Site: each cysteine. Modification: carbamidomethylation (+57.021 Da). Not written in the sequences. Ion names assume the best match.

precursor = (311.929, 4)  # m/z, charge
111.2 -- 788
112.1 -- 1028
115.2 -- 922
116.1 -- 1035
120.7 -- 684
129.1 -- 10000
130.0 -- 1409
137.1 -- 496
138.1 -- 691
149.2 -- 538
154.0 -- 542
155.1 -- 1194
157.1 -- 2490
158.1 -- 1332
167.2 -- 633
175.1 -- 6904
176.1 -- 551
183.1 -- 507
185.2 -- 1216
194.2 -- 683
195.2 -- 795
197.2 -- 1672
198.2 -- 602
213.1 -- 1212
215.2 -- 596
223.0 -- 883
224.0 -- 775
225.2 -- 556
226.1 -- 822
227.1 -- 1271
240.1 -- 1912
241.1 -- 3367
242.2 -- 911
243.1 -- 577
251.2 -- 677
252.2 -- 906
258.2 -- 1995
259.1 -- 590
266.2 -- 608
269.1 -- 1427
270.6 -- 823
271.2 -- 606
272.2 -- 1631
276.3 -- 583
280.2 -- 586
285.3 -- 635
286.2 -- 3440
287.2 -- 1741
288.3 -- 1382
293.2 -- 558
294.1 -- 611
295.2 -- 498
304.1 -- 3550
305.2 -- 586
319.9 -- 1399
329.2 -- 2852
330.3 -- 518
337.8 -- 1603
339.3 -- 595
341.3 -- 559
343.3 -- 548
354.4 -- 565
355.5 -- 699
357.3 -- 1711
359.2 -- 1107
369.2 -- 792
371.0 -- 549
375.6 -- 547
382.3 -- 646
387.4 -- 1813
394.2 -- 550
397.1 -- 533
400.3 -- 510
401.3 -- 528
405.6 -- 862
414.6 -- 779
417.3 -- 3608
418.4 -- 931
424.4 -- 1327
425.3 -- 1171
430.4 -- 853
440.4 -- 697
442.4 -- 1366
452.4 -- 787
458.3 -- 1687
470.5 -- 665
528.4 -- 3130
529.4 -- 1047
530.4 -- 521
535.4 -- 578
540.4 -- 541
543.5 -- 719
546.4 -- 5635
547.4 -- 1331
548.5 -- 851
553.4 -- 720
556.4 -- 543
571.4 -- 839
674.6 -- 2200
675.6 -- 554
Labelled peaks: y1 = 175.1, y2 = 304.1, y3 = 417.3, y4 = 546.4, y5 = 674.6, y5 2+ = 337.8, b2 = 258.2, b3 = 387.4, b4 = 458.3, b5 = 571.4, b5 2+ = 286.2, b2-H2O = 240.1, b2-NH3 = 241.1, a3 = 359.2, y3 isotope = 418.4, y4 isotope = 547.4, y5 isotope = 675.6
Call: TREAIKEIER
Reliability: very high, 99%
PTMs: none
Monoisotopic mass: 1243.6884 Da
Cleavages seen: 8 of 9
Observed mass: 1243.687 Da

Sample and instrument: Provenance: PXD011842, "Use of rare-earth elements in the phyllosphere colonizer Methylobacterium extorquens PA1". Organism(s): Methylorubrum extorquens PA1. Conditions of this sample: strain: PA1; material: bacterial cells. The protease used was trypsin. The spectra come from Orbitrap Fusion, and fragmentation was by HCD. Fragment masses are of low resolution, good to about 0.5 m/z.